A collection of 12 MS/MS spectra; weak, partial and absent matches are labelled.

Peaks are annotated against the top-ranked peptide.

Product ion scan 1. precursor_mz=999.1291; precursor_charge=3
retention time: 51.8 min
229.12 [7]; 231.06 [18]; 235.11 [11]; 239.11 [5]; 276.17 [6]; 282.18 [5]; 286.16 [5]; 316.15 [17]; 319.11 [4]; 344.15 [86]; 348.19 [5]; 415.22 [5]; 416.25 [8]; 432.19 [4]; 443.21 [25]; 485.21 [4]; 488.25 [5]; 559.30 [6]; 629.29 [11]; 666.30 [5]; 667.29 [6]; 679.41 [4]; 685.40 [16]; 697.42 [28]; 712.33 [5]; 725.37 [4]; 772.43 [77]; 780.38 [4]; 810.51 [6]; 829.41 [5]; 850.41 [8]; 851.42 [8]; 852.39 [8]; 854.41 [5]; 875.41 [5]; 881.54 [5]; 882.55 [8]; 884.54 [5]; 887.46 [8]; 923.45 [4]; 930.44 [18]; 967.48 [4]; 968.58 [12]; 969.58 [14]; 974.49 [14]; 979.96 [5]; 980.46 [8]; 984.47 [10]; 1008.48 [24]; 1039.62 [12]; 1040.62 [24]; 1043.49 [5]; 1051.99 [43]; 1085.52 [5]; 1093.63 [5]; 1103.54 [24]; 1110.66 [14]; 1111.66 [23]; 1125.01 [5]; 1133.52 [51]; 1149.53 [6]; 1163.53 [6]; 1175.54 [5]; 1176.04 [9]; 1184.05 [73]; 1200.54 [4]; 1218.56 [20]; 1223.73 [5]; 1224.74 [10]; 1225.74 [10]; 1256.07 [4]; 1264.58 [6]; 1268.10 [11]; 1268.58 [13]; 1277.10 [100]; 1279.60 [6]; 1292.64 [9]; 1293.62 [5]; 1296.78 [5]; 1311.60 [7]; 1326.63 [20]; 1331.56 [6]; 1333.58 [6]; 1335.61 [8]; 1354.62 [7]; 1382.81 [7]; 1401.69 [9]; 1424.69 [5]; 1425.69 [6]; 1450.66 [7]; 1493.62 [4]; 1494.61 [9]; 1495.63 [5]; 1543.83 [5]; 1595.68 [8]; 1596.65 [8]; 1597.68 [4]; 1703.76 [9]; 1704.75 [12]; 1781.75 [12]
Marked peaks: y6 685.40 | y7 +S 772.43 | y8 +D 887.46 | y9 +S 974.49 | y10 +E 1103.54 | y11 +D 1218.56 | y12 +D 1333.58 | y12²⁺ 667.29 | y13 +C(+57.02) 1493.62 | y15 +PL 1703.76 | y15²⁺ 852.39 | y16²⁺ +R 930.44 | y17²⁺ +V 979.96 | y18²⁺ +G 1008.48 | y19²⁺ +S 1051.99 | y20²⁺ +Y 1133.52 | y21²⁺ +T 1184.05 | y22²⁺ +W 1277.10 | y23²⁺ +V 1326.63 | b2 +DD 231.06 | b3 +I 344.15 | b4 +V 443.21 | b5 +W 629.29 | b11 1292.64 | y10-H2O 1085.52 | y11-H2O 1200.54 | y19-NH3²⁺ 1043.49 | y20-NH3²⁺ 1125.01 | y21-NH3²⁺ 1175.54 | y22-H2O²⁺ 1268.10 | y22-NH3²⁺ 1268.58 | b6-H2O 712.33 | b7-H2O 875.41 | a3 316.15 | a4 415.22 | internal-DI 229.12 | internal-VW 286.16 | y17²⁺ 13C 980.46 | y21-NH3²⁺ 13C 1176.04 | y15 13C 1704.75
Assignment: DDIVWTYSGVRPLC(+57.02)DDESDSPQAVTR(+14.02) [toss-up, 55%]; or anything else [toss-up, 45%]

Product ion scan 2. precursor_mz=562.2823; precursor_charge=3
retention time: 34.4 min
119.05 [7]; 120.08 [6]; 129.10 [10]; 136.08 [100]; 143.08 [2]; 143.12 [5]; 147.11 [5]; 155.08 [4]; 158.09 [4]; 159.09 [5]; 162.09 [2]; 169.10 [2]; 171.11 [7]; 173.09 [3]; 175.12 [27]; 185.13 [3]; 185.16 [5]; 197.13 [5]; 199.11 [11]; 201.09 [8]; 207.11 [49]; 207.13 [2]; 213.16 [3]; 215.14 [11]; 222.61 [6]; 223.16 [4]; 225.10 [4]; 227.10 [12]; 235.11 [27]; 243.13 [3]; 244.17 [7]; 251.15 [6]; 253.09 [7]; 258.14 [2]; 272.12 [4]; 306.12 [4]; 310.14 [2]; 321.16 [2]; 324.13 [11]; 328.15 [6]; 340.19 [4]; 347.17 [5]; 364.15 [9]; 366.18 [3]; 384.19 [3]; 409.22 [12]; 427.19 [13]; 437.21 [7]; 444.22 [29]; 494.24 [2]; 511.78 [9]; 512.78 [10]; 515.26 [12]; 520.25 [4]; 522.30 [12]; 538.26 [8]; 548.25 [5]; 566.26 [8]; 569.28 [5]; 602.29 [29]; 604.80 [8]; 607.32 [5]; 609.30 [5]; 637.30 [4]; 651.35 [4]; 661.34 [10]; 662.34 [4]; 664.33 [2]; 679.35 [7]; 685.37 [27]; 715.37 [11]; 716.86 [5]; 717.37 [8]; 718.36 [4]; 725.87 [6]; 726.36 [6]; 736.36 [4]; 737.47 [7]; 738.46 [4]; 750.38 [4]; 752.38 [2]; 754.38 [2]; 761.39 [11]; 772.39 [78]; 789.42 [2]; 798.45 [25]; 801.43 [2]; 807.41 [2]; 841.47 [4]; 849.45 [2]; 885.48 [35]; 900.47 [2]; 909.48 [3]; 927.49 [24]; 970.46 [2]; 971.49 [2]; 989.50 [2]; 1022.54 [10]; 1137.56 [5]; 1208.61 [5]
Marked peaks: none made
Assignment: no peptide assigned

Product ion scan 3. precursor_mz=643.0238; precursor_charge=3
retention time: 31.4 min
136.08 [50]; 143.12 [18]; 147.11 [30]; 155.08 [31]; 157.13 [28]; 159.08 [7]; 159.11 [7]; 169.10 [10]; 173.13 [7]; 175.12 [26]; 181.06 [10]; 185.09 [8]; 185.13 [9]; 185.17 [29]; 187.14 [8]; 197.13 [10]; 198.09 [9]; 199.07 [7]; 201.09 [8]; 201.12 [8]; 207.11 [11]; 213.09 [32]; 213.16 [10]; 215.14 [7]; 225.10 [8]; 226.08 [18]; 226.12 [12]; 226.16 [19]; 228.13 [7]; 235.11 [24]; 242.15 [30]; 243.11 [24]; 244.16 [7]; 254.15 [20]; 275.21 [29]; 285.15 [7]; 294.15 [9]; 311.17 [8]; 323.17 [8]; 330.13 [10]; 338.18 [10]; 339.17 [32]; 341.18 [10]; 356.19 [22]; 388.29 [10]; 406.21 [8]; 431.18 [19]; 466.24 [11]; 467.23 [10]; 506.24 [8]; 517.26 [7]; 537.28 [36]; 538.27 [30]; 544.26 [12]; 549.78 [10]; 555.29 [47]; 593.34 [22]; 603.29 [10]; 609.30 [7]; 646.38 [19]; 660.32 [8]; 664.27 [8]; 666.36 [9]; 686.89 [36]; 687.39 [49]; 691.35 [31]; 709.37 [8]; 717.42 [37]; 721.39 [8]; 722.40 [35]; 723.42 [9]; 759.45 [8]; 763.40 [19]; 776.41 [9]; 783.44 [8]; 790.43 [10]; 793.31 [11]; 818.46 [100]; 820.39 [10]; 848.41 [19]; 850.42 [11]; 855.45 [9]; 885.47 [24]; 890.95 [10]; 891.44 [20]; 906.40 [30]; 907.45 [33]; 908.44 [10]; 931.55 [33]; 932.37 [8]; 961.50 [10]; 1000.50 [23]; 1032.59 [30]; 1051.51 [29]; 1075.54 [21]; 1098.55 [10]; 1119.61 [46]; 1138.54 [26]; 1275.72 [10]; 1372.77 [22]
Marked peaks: none made
Assignment: unassigned

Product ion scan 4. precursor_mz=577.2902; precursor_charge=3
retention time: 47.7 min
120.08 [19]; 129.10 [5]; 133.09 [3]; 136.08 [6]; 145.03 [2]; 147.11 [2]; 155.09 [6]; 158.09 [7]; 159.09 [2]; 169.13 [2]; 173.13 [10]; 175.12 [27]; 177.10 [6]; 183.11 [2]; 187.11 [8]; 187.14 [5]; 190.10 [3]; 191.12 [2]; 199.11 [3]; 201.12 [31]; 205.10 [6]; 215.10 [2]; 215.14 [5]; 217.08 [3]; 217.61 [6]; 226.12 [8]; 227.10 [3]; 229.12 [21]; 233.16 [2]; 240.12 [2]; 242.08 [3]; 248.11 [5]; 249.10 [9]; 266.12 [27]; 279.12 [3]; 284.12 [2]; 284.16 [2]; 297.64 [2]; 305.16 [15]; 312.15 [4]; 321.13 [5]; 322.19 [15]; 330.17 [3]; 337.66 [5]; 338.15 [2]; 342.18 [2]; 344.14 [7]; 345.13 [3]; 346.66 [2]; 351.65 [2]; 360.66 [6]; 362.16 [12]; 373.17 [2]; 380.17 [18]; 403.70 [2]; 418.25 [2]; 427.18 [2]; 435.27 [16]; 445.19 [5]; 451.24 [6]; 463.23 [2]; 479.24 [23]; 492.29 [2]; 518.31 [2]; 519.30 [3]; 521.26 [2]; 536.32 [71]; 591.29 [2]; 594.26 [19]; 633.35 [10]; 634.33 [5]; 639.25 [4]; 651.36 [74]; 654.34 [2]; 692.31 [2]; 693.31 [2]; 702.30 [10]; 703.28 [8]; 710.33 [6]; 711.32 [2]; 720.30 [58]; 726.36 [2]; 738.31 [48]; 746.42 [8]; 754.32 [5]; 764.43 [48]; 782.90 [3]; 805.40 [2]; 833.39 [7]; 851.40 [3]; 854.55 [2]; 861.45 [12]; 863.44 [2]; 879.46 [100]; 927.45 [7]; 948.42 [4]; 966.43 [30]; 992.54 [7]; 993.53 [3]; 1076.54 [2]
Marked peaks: none made
Assignment: no peptide assigned

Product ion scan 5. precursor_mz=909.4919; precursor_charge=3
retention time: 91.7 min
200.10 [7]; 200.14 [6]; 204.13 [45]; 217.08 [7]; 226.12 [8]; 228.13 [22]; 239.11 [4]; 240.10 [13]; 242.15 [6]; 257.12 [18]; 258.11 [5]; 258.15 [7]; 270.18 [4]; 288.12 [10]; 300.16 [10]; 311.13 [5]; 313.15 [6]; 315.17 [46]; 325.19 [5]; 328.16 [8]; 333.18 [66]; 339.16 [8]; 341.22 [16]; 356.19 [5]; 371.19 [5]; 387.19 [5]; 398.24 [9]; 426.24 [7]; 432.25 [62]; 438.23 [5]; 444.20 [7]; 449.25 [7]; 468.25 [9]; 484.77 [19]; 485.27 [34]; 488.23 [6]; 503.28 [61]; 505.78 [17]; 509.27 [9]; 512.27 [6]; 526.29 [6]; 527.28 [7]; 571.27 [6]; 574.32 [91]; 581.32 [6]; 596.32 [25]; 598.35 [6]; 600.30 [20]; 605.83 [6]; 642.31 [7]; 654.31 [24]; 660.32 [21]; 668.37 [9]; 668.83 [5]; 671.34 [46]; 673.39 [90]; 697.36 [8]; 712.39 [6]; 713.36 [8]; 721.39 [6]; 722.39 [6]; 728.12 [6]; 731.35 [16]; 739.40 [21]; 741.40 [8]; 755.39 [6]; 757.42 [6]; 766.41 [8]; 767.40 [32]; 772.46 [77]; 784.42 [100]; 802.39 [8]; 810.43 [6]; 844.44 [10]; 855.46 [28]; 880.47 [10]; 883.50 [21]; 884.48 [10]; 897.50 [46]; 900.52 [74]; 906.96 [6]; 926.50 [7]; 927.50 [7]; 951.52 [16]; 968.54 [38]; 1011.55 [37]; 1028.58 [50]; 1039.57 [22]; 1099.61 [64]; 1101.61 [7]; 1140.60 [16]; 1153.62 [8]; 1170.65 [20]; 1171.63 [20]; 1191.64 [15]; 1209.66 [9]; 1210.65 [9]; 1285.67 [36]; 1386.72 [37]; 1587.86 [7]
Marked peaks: none made
Assignment: not identified

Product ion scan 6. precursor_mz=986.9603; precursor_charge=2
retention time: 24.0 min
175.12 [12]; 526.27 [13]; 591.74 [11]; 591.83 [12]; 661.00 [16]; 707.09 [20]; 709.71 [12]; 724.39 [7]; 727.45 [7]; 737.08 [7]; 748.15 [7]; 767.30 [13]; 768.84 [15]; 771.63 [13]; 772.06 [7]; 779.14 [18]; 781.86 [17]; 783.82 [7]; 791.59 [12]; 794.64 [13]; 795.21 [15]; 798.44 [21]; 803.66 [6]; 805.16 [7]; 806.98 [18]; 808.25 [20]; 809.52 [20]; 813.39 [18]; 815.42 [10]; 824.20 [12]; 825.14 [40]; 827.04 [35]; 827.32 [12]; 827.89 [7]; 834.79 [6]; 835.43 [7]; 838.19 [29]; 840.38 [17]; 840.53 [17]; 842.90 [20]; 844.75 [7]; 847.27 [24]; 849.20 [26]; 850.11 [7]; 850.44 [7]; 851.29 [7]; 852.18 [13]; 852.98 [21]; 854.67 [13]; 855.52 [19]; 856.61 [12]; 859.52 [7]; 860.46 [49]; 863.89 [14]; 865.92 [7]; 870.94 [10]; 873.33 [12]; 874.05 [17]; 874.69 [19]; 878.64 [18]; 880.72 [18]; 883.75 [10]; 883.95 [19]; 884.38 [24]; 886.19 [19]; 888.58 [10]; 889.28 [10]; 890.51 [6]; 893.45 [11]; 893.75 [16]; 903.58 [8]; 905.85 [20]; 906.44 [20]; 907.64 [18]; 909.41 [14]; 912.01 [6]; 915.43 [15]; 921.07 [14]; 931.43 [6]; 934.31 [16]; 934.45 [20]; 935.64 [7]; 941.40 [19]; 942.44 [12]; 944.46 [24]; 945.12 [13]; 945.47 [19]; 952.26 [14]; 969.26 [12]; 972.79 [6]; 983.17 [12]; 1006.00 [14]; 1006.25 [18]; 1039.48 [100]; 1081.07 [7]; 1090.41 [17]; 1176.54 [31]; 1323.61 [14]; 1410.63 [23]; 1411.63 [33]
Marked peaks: y1 +R 175.12 | y4 +HVD 526.27 | y7 +ASE 813.39 | y8 +E 942.44 | y9 +P 1039.48 | y10 +H 1176.54 | y11 +F 1323.61 | y12 +S 1410.63 | b9 934.45 | a9 906.44 | y12 13C 1411.63
Assignment: AGASYISFHPEASEHVDR [very likely, 90%]
Error: -0.7 ppm
Intensity explained: 19%
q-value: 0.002

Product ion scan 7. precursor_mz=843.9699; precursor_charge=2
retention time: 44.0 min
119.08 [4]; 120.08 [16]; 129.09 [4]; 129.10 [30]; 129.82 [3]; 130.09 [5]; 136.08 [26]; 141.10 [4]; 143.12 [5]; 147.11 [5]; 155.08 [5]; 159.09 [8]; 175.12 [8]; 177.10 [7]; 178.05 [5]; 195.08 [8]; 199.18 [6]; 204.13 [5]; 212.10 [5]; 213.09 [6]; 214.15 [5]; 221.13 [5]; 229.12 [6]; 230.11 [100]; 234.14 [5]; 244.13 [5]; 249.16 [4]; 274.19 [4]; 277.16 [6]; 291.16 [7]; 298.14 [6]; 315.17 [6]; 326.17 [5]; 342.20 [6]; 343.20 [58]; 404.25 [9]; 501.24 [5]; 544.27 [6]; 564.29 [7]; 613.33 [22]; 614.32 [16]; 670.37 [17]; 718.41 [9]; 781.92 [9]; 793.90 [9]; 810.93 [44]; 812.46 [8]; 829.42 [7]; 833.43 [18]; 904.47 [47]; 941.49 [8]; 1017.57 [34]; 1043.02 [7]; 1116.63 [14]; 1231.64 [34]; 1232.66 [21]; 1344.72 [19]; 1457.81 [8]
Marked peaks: y1 +K 147.11 | y2 +S 234.14 | y6 718.41 | y7 +D 833.43 | y8 +A 904.47 | y9 +I 1017.57 | y10 +V 1116.63 | y11 +D 1231.64 | y12 +I 1344.72 | y13 +L 1457.81 | b2 +TQ 230.11 | b3 +L 343.20 | b6 +IDV 670.37 | y1-H2O 129.10 | y1-NH3 130.09 | b2-H2O 212.10 | b2-NH3 213.09 | b3-NH3 326.17 | internal-ID 229.12 | internal-LID 342.20
Assignment: TQLIDVIADK(+57.02)ADLSK [long shot, 30%]; or TQLIDVIADKAD(+57.02)LSK [long shot, 15%]; or anything else [toss-up, 55%]
Positional isomers that this scan does not fully resolve.

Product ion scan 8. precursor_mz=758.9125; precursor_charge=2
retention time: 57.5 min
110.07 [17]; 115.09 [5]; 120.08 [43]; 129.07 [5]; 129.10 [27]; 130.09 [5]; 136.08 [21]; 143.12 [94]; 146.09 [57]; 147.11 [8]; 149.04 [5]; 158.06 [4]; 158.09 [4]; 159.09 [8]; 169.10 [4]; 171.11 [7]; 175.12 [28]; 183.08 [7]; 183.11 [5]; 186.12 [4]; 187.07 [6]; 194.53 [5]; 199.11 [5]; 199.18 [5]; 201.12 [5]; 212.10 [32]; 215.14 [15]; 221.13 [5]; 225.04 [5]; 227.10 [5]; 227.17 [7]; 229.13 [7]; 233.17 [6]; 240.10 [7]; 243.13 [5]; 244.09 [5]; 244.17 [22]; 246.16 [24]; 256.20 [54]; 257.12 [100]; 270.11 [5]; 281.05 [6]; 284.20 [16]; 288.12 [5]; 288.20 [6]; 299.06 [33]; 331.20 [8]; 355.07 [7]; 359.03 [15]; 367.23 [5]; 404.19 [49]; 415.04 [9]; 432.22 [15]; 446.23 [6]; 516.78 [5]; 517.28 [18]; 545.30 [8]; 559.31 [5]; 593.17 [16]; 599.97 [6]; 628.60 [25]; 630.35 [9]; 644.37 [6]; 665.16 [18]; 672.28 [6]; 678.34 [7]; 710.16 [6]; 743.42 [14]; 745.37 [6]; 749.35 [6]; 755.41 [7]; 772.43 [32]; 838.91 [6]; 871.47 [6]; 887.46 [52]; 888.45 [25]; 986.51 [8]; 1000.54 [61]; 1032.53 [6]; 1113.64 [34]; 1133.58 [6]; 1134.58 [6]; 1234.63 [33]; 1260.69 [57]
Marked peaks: y1 +R 175.12 | y2 +A 246.16 | y4 +GE 432.22 | y5 +L 545.30 | y6 +V 644.37 | y7 +Q 772.43 | y8 +D 887.46 | y9 +I 1000.54 | y10 +L 1113.64 | y11 +F 1260.69 | b1 +(+57.02)-A 129.07 | b2 +Q 257.12 | b3 +F 404.19 | b4 +L 517.28 | b6 +ID 745.37 | y1-NH3 158.09 | y7-NH3 755.41 | b2-NH3 240.10 | a2 229.13 | internal-LG-CO 143.12 | internal-LG 171.11 | internal-GE 187.07 | internal-LI-CO 199.18 | internal-LI 227.17 | internal-DQ 244.09 | imm(F) 120.08
Assignment: (+57.02)-AQFLIDQVLGEAR [very likely, 85%]; or anything else [long shot, 15%]
Error: +3.9 ppm
Intensity explained: 50%
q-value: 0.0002

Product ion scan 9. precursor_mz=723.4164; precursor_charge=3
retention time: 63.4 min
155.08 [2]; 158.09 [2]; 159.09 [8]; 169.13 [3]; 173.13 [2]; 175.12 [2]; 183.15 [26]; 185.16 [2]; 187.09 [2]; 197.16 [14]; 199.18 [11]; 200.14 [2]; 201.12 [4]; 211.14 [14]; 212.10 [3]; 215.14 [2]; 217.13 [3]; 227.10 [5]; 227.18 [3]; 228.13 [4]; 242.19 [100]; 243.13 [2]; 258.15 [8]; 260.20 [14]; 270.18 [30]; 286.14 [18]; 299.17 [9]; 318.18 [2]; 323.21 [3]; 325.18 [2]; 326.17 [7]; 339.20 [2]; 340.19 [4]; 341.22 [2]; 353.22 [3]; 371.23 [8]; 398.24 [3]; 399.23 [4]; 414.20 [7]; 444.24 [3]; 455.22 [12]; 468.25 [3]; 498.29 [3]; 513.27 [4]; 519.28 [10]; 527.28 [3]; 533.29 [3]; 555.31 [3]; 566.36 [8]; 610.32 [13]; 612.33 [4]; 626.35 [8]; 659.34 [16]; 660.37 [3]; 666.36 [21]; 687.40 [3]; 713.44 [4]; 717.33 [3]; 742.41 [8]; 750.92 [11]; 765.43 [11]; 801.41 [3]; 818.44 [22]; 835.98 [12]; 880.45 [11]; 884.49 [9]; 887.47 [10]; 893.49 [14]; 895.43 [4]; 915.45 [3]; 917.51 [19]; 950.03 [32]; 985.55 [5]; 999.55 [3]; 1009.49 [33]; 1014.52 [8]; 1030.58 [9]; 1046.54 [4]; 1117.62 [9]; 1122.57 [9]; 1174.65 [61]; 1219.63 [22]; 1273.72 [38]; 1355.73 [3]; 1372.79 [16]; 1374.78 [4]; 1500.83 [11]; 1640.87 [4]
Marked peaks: y2 +LK 260.20 | y5 +RED 660.37 | y7 +GT 818.44 | y8 +V 917.51 | y9 +L 1030.58 | y10 +S 1117.62 | y11 +G 1174.65 | y12 +V 1273.72 | y13 +V 1372.79 | y14 +Q 1500.83 | y14²⁺ 750.92 | y16²⁺ +GI 835.98 | y17²⁺ +D 893.49 | y18²⁺ +L 950.03 | y19²⁺ +V 999.55 | b2 +(+57.02)-LV 270.18 | b4 +LD 498.29 | b5 +G 555.31 | y7-NH3 801.41 | y14-NH3²⁺ 742.41 | y17-H2O²⁺ 884.49 | a2 242.19 | internal-SL-CO 173.13 | internal-QV-CO 200.14 | internal-SL 201.12 | internal-QV 228.13 | internal-GSL 258.15 | internal-LDG 286.14 | internal-GIQ 299.17 | internal-IQV 341.22 | internal-LVGT 371.23 | internal-GIQV 398.24 | internal-LDGI 399.23 | internal-DGIQ 414.20
Assignment: (+57.02)-LVLDGIQVVGSLVGTREDLK [likely, 80%]; or anything else [long shot, 20%]

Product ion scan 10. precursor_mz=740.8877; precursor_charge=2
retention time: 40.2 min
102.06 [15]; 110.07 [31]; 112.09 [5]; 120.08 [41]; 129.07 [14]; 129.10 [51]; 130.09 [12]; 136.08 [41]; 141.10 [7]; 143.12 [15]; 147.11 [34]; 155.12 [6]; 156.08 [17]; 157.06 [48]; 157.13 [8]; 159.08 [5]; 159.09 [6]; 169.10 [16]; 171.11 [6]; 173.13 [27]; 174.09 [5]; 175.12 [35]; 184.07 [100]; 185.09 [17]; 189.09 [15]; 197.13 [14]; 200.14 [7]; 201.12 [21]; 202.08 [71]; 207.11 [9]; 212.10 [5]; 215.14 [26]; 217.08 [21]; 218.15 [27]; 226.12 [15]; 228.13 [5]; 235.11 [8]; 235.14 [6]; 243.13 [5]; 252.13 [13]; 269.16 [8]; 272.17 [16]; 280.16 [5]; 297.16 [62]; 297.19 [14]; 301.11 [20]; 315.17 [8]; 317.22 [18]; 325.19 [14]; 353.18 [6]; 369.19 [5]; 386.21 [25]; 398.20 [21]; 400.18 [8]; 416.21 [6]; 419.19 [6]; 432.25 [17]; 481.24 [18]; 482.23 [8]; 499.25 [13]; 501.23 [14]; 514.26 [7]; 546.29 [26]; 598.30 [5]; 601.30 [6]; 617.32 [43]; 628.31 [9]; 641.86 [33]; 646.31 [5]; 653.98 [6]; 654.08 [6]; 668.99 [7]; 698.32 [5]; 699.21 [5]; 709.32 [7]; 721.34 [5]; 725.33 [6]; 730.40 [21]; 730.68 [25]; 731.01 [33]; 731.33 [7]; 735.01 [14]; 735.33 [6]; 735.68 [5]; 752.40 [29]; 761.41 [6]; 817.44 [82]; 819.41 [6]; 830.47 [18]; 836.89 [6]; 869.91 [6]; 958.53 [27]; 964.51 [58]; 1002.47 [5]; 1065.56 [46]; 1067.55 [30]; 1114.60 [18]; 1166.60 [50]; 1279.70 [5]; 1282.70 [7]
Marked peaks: y1 +K 147.11 | y2 +A 218.15 | y3 +V 317.22 | y4 +D 432.25 | y5 +N 546.29 | y6 +A 617.32 | y7 +I 730.40 | y8 +S 817.44 | y9 +F 964.51 | y10 +T 1065.56 | y11 +T 1166.60 | y12 +L 1279.70 | b2 +(+57.02)-GS 202.08 | b3 +L 315.17 | b4 +T 416.21 | y1-H2O 129.10 | y1-NH3 130.09 | y2-H2O 200.14 | y2-NH3 201.12 | b2-H2O 184.07 | b3-H2O 297.16 | b4-H2O 398.20 | b5-H2O 499.25 | a2 174.09 | internal-VA-CO 143.12 | internal-VA 171.11 | internal-LT-H2O 197.13 | internal-FS-CO 207.11 | internal-LT 215.14 | internal-FS 235.11 | internal-AND 301.11 | internal-ANDV 400.18 | imm(F) 120.08
Assignment: (+57.02)-GSLTTFSIANDVAK [likely, 70%]; or anything else [long shot, 30%]

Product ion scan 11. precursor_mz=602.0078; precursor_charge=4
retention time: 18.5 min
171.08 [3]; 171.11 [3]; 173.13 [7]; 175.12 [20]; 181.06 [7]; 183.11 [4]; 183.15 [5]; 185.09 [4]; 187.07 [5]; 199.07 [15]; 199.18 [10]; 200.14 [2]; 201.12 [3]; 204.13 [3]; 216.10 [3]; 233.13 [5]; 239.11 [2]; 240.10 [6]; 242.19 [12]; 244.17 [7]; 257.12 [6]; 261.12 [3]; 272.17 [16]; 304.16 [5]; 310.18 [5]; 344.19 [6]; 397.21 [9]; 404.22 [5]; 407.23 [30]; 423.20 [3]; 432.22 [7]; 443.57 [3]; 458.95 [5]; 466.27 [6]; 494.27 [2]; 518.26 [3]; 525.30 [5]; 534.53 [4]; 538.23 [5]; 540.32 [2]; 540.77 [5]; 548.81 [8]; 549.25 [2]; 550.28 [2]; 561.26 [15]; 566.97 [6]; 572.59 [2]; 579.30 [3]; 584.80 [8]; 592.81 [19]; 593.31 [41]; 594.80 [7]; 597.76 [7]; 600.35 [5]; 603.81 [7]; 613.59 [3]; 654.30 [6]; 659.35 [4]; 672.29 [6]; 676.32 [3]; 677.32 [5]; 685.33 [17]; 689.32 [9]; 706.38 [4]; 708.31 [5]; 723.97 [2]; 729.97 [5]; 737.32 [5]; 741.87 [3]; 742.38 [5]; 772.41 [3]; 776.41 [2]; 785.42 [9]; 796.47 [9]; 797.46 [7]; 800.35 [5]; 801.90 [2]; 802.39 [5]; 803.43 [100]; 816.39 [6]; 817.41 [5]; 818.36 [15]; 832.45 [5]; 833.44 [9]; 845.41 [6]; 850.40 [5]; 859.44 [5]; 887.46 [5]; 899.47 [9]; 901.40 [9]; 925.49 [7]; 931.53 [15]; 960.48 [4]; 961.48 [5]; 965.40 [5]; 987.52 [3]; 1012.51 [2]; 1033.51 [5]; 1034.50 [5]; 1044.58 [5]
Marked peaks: y1 +R 175.12 | y2 +E 304.16 | y3 +Q 432.22 | y4 +E 561.26 | y5 +Q 689.32 | y6 +E 818.36 | y7 +M(+15.99) 965.40 | b1 +(+57.02)-I 171.11 | b5 593.31 | y5-NH3 672.29 | y6-H2O 800.35 | y7-CH4SO 901.40 | a2 200.14
Assignment: (+57.02)-IGEVHDGAATMDWM(+15.99)EQEQER [long shot, 20%]; or IGEVHDGAATM(+57.02)DWM(+15.99)EQEQER [long shot, 5%]; or anything else [likely, 75%]
Positional isomers that this scan does not fully resolve.

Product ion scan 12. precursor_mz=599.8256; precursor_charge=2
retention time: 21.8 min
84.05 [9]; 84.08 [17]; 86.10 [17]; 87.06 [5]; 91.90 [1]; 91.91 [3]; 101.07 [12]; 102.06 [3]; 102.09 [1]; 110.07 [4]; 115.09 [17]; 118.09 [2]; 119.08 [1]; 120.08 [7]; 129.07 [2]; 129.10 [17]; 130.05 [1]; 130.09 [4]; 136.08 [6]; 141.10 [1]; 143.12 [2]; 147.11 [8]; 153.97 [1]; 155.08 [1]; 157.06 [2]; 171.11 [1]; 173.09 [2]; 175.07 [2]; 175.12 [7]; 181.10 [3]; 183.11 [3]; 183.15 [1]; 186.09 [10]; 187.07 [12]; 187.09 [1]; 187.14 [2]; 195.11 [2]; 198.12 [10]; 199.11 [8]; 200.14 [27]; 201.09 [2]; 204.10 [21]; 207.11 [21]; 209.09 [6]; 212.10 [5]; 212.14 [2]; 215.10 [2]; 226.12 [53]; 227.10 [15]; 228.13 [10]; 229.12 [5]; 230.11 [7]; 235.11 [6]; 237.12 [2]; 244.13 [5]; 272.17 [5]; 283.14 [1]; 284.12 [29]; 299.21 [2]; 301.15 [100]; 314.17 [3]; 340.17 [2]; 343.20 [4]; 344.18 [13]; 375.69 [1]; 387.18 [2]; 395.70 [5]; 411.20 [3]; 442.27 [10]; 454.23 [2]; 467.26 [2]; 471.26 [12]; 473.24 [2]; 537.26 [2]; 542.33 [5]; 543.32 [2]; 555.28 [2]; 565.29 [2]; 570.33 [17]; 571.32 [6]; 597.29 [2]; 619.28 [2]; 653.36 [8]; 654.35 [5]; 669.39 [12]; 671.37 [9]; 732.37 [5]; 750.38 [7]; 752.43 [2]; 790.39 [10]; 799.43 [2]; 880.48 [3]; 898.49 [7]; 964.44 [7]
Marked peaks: y2 +QG 204.10 | y3 +P 301.15 | b2 +(+57.02)-GI 228.13 | b4 +KD 471.26 | b5 +V 570.33 | b6 +V 669.39 | y2-H2O 186.09 | y2-NH3 187.07 | y3-H2O 283.14 | y3-NH3 284.12 | y4-H2O 411.20 | b4-NH3 454.23 | b7-H2O 752.43 | b8-H2O 880.48 | a1 87.06 | a2 200.14 | a5 542.33 | internal-DVV 314.17 | internal-KDV 343.20 | internal-KDVV 442.27 | imm(Q-NH3) 84.05 | imm(K-NH3) 84.08 | imm(L/I) 86.10 | imm(Q) 101.07
Assignment: (+57.02)-GIKDVVTQPQG [likely, 65%]; or GIKD(+57.02)VVTQPQG [long shot, 5%]; or anything else [long shot, 30%]
Positional isomers that this scan does not fully resolve.

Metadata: The proteins were cleaved with trypsin. Recorded with HCD fragmentation (instrument: Q Exactive HF).